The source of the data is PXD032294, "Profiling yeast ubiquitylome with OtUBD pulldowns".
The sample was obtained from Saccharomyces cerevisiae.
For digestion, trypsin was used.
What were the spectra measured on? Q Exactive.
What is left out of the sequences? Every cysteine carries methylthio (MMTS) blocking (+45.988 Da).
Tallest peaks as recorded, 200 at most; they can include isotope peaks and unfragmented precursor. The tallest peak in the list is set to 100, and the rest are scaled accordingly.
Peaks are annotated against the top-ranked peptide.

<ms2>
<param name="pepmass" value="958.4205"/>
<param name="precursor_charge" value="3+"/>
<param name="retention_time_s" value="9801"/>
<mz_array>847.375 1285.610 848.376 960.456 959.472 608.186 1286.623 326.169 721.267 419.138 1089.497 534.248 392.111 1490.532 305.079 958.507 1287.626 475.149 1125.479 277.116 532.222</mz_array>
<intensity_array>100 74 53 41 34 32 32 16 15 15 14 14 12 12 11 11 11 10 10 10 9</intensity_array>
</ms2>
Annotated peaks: 534.248 y(5), 847.375 y(8), 960.456 y(9), 1089.497 y(10), 1285.610 y(12), 305.079 b(2), 392.111 b(3), 608.186 b(5), 721.267 b(6), 475.149 b(4)-H2O, 277.116 internal FE, 326.169 internal PVE, 419.138 internal DSTD, 848.376 y(8) isotope, 1286.623 y(12) isotope, 1287.626 y(12) 2nd isotope
First choice: [Acetyl]-M[Oxidation]DSTDLFDVFEETPVELPTDSNGEK
Confidence: good, 90%
Modifications: acetylation on the N-terminus and oxidation on M1 | Molecular formula: C123H185N27O50S | Monoisotopic mass: 2872.2484 Da | Bonds covered: 9 of 24 | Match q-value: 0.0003